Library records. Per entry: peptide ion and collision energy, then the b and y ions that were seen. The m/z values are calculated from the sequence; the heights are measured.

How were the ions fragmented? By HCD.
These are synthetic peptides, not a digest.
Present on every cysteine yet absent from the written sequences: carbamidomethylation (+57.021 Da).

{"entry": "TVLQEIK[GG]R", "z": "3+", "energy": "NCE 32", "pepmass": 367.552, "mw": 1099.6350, "mzs": [175.119, 201.123, 314.207, 417.257, 442.266, 450.767, 530.341, 659.383, 787.442, 900.526], "intensities": [0.42, 0.44, 0.04, 0.41, 0.02, 0.01, 0.37, 1.00, 0.38, 0.02], "label": ["y1+", "b2+", "b3+", "y2+", "b4+", "y6++", "y3+", "y4+", "y5+", "y6+"]}

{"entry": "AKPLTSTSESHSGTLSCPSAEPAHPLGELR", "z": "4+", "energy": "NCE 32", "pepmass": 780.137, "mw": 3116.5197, "mzs": [175.119, 200.139, 288.203, 294.179, 342.706, 411.235, 474.267, 495.280, 587.351, 595.320, 638.836, 684.404, 687.362, 692.839, 767.378, 810.894, 821.463, 840.731, 869.742, 872.912, 892.500, 903.424, 941.119, 946.470, 973.470, 989.553, 1058.516, 1102.032, 1118.595, 1189.632, 1210.069, 1260.593, 1276.664, 1304.109, 1354.633, 1373.717, 1620.780], "intensities": [0.13, 0.25, 0.25, 0.06, 0.07, 0.20, 0.08, 0.35, 0.04, 0.04, 0.03, 1.00, 0.41, 0.04, 0.11, 0.11, 0.17, 0.04, 0.08, 0.04, 0.04, 0.32, 0.06, 0.04, 0.23, 0.86, 0.08, 0.06, 0.13, 0.11, 0.03, 0.04, 0.08, 0.03, 0.06, 0.25, 0.03], "label": ["y1+", "b2+", "y2+", "y5++", "y6++", "y7++", "y4+", "y9++", "y5+", "y11++", "y12++", "y6+", "y13++", "b14++", "y14++", "y15++", "y7+", "y24+++", "y25+++", "b17++", "y8+", "y26+++", "y27+++", "y18++", "y28+++", "y9+", "y20++", "y21++", "y10+", "y11+", "y23++", "y24++", "y12+", "y25++", "y26++", "y13+", "y15+"]}

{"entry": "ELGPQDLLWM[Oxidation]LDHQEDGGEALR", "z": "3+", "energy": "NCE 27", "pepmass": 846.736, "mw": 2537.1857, "mzs": [175.119, 243.134, 300.155, 359.240, 488.283, 556.260, 602.326, 613.773, 640.294, 670.315, 717.353, 743.833, 836.873, 846.395, 893.415, 949.957, 974.454, 1007.470, 1071.500, 1111.513, 1120.026, 1148.537, 1226.540, 1339.624], "intensities": [0.14, 0.12, 0.03, 0.05, 0.03, 0.15, 0.27, 0.15, 0.04, 0.15, 0.23, 0.42, 1.00, 0.10, 0.72, 0.32, 0.15, 0.56, 0.09, 0.14, 0.05, 0.38, 0.04, 0.04], "label": ["y1+", "b2+", "b3+", "y3+", "y4+", "y10++", "y6+", "y11++", "b6+", "y12++", "y7+", "y13++", "y14++", "y8+", "y15++", "y16++", "y9+", "y17++", "y18++", "y10+", "y19++", "y20++", "y11+", "y12+"]}